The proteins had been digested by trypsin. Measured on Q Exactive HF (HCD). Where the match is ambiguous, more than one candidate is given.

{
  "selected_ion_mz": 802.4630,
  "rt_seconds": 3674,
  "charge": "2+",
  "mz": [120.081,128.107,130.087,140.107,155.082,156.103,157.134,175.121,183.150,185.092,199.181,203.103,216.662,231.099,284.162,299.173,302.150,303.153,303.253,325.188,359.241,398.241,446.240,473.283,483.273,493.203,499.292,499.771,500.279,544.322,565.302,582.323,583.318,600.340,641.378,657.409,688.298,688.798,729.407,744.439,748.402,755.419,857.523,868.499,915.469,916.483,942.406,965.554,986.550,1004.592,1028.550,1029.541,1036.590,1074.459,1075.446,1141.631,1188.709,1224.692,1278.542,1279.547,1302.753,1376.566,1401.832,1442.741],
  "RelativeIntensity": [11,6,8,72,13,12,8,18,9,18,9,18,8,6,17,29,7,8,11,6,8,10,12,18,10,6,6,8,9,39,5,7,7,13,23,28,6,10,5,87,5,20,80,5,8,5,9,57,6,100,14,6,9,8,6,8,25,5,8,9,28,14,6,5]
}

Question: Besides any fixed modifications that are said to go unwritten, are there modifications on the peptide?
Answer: Yes, modified as follows: propionylation on K5 and propionylation on K12.

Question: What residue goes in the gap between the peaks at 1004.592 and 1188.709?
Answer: A residue mass of 184.121, that of lysine (K) with propionylation, matches the observed gap of 184.117.

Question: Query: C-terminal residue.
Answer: R, arginine.

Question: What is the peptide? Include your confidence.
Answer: TTVNK[+56.0262]FLSLANK[+56.0262]R (confidence 90%)

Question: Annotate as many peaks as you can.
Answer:
175.121	y1
359.241	y2
473.283	y3
544.322	y4
657.409	y5
744.439	y6
857.523	y7
1004.592	y8
1188.709	y9
1302.753	y10
1401.832	y11
203.103	b2
600.340	b5
185.092	b2-H2O
284.162	b3-H2O
582.323	b5-H2O
583.318	b5-NH3
729.407	b6-H2O
299.173	NK[+56.0262] internal
398.241	VNK[+56.0262] internal
446.240	NK[+56.0262]F internal
499.292	TVNK[+56.0262] internal
120.081	F immonium

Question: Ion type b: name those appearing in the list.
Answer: b2 and b5.

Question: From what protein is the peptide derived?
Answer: U3 small nucleolar RNA-associated protein NOL7 (NOL7, Q9UMY1), residues 206 to 218.